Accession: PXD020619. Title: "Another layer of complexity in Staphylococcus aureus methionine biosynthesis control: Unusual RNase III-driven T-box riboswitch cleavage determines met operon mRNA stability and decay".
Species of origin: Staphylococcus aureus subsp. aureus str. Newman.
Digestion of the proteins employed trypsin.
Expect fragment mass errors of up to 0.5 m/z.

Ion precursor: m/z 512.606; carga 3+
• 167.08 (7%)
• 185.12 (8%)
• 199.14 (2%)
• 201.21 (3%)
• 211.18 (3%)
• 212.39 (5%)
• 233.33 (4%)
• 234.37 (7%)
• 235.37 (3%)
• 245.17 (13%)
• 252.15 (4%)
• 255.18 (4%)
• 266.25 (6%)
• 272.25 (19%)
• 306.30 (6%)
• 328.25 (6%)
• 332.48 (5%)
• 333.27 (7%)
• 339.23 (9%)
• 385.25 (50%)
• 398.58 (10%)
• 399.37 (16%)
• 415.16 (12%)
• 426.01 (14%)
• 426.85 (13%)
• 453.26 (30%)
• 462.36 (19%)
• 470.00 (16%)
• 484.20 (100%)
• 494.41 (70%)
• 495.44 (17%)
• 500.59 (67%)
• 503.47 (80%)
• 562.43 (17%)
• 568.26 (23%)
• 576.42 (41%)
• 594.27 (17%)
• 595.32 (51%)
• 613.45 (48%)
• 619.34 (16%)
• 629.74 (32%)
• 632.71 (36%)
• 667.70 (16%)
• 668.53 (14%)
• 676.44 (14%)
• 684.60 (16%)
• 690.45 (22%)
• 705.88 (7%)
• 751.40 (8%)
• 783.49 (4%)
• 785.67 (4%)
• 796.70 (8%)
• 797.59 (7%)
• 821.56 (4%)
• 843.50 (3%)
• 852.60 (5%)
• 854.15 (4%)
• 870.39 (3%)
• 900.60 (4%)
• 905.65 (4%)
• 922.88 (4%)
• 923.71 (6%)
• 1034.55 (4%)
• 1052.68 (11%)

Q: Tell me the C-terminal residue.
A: Arginine, i.e. R.

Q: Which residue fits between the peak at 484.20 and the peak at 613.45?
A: With a residue mass of 129.04, glutamate (E) matches the gap of 129.25.

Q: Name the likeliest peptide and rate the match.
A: DK(+8.01)EIQETAEVLSR(+10.01) [99%]

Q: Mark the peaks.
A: 185.12 [y_1] | 272.25 [y_2] | 385.25 [y_3] | 484.20 [y_4] | 613.45 [y_5] | 684.60 [y_6] | 785.67 [y_7] | 252.15 [b_2] | 494.41 [b_4] | 751.40 [b_6] | 852.60 [b_7] | 923.71 [b_8] | 462.36 [b_8(2+)] | 1052.68 [b_9] | 576.42 [b_10(2+)] | 632.71 [b_11(2+)] | 676.44 [b_12(2+)] | 255.18 [y_2-NH3] | 453.26 [b_8-H2O(2+)] | 1034.55 [b_9-H2O] | 667.70 [b_12-H2O(2+)] | 495.44 [b_4+i]

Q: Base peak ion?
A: At m/z 484.20: y_4, corresponding to the last 4 residues (VLSR), charge 1+.

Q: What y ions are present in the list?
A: y1, y2, y3, y4, y5, y6 and y7.

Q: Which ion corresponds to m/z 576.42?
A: Peak m/z 576.42 -> b_10(2+): the first 10 residues (DKEIQETAEV), charge 2+.

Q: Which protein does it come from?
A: ATP-dependent Clp protease ATP-binding subunit ClpL (clpL, Q99R88), residues 104 to 116.